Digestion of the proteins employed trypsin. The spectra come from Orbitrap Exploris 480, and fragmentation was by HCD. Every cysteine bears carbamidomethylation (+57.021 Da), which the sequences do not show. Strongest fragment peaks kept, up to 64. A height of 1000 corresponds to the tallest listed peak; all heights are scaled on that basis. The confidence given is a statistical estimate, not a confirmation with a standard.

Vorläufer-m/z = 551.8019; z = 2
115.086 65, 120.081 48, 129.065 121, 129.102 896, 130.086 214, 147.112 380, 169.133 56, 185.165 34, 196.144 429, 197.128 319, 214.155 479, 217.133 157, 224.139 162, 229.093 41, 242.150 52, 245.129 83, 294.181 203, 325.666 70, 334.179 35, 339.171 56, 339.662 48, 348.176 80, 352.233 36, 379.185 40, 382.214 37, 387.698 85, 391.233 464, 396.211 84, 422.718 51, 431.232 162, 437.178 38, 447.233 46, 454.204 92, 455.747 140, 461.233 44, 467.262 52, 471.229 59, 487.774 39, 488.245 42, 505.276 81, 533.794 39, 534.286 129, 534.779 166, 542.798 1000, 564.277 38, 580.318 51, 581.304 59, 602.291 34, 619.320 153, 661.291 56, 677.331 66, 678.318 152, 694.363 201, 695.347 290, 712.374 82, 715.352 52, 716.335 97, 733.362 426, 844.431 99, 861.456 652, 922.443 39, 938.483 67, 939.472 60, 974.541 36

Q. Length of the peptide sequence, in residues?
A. 9 residues long.

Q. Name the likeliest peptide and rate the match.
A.
1) QIKNNNPFK (prob. 99%)

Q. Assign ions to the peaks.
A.
ion	m/z
y1	147.112
y2	294.181
y3	391.233
y4	505.276
y5	619.320
y6	733.362
y7	861.456
y7(2+)	431.232
y8	974.541
y8(2+)	487.774
b2	242.150
b6	712.374
y1-18	129.102
y1-17	130.086
y4-17	488.245
y5-17	602.291
y6-17	716.335
y7-17	844.431
y7-17(2+)	422.718
b2-18	224.139
b3-18	352.233
b4-17	467.262
b5-18	580.318
b5-17	581.304
b6-18	694.363
b6-17	695.347
b6-17(2+)	348.176
b7-18(2+)	396.211
b8-18	938.483
b8-17	939.472
a2	214.155
parent-18(2+)	542.798
int. PF-28	217.133
int. NN	229.093
int. PF	245.129
int. KNNN	471.229
imm. F	120.081

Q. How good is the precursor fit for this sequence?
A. Calculated m/z: 551.8038; error: -3.5 ppm.